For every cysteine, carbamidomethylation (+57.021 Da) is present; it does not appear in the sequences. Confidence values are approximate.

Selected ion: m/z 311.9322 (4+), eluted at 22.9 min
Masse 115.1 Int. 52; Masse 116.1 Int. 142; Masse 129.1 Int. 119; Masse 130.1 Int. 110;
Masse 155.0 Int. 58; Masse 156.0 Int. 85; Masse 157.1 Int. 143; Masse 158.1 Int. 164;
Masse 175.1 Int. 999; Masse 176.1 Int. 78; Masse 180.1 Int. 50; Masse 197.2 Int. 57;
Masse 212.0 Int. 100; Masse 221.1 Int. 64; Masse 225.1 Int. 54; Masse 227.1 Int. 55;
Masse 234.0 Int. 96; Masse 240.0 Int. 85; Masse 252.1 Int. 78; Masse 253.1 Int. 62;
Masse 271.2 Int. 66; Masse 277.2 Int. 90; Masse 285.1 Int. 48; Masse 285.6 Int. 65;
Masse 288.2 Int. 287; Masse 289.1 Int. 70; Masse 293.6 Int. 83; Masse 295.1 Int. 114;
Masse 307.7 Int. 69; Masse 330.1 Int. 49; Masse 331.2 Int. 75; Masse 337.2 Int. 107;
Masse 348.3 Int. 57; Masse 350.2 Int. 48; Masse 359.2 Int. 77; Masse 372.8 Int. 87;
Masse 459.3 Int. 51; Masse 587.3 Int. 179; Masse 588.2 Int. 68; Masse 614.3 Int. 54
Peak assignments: 175.1 = y1 or b2 | 288.2 = y2 | 158.1 = y1-NH3 or b2-NH3 | 157.1 = b2-H2O or y1-H2O | 295.1 = b5 2+ | 359.2 = y3 | 331.2 = b3 | 271.2 = y2-NH3 | 459.3 = b4 | 180.1 = y3 2+
Putative peptide: SSRKELANAIR
Certainty: confident, 99%
Other possibilities: none found
Calculated mass: 1243.6997 Da
Mass error: +0.0 ppm
Share of listed intensity explained: 46%
Bonds covered: 5 of 10
Source protein: Transketolase 1 (tktA, P27302)
Taxon: Escherichia coli
Stretches of unproven order: S1-R3, L6-N8, I10-R11

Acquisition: The specimen is from Escherichia coli. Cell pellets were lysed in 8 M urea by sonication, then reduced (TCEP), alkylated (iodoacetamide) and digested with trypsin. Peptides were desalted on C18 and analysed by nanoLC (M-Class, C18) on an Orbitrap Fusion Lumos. Sample conditions: material: cells. Peptides were produced with trypsin as the protease. Acquisition instrument: Orbitrap Fusion Lumos. Expect fragment mass errors of up to 0.5 m/z.